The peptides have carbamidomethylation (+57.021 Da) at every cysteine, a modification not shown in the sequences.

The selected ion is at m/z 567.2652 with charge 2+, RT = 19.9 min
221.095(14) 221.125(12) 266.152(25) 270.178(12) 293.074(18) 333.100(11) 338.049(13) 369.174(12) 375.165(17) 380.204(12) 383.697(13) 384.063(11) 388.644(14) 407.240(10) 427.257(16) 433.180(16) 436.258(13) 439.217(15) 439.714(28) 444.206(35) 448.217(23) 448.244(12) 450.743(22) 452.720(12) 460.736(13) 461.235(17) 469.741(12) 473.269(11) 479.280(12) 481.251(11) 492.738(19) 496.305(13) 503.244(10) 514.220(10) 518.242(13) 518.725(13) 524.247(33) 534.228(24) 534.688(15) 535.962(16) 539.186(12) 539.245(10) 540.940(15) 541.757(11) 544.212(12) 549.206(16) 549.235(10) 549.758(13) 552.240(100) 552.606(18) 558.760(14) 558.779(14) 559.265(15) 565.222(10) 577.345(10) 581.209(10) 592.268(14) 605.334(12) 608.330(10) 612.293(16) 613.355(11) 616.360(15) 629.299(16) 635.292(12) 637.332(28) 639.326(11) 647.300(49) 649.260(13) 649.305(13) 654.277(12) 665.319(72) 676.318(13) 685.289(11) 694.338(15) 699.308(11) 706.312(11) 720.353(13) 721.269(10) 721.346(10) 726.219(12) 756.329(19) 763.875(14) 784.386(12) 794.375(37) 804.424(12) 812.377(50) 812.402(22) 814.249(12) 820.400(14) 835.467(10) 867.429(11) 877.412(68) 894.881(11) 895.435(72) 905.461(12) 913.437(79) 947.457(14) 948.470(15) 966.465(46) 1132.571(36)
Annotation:
y2 221.10
b8-H2O²⁺ 448.22
b9²⁺ 492.74
a5 524.25
b5-H2O 534.23
b5 552.24
parent-NH3²⁺ 558.76
parent-NH3²⁺ 13C 559.27
b6-H2O 647.30
b6 665.32
b7-H2O 794.38
b7 812.40
b8-H2O 895.44
b8 913.44
y8 947.46
b9-H2O 966.47
Peptide call: EGDIHIFTAM 99%
Mods: none; Formula: C50H76N12O16S; Monoisotopic mass: 1132.5223 Da; Precursor mass error: -5.7 ppm; Matched intensity: 33%; Bonds covered: 6 of 9; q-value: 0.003; Source protein: Glycosyltransferase (Amuc_0944, B2UQP1); Cleavage: one end was not made by the enzyme

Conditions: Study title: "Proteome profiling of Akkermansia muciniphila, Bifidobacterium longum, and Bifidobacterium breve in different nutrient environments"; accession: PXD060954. Organism of origin: Akkermansia muciniphila ATCC BAA-835. Sample details: strain: ATCC BAA-835; treatment: monoculture; medium: BHI base medium; material: cell pellet; time: 24 h. The sample was digested using trypsin. The mass spectrometer was timsTOF Pro.